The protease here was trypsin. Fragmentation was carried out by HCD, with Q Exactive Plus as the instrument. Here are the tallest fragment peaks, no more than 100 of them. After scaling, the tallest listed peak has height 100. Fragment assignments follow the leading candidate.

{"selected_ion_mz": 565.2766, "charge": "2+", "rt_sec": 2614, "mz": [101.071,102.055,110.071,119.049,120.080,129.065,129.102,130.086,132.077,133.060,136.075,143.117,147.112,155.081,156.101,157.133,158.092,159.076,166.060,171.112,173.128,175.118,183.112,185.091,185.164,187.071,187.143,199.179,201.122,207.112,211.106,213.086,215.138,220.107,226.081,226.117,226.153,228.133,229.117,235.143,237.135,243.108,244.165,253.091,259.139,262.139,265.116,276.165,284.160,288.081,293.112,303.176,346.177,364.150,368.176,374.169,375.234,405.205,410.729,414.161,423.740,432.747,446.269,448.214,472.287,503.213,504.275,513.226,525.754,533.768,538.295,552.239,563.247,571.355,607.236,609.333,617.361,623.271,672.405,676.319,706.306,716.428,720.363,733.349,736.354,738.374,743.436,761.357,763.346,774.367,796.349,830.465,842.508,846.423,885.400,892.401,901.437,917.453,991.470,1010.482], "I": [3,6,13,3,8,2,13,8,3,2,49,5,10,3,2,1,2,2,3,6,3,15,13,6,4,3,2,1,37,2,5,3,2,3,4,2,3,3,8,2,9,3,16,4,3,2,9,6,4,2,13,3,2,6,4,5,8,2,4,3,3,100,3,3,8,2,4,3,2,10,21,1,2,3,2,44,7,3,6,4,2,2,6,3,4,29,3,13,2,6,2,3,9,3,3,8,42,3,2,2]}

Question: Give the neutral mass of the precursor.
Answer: 1128.539 Da, calculated as (m/z − 1.00728) × 2.

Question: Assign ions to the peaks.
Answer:
175.118 → y1
276.165 → y2
375.234 → y3
538.295 → y4
609.333 → y5
738.374 → y6
901.437 → y7
229.117 → b2
158.092 → y1-NH3
259.139 → y2-NH3
720.363 → y6-H2O
211.106 → b2-H2O
374.169 → b3-H2O
503.213 → b4-H2O
102.055 → a1
201.122 → a2
364.150 → int. YEA
136.075 → imm. Y

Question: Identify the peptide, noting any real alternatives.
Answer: EVYEAYVTR [0.99]

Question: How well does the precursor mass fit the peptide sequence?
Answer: The mass error is -5.7 ppm, as the calculated m/z is 565.2798.

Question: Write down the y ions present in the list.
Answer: y1, y2, y3, y4, y5, y6 and y7.

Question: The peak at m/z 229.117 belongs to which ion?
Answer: Ion: b2. m/z: 229.117. Corresponds to the first 2 residues (EV), charge 1+.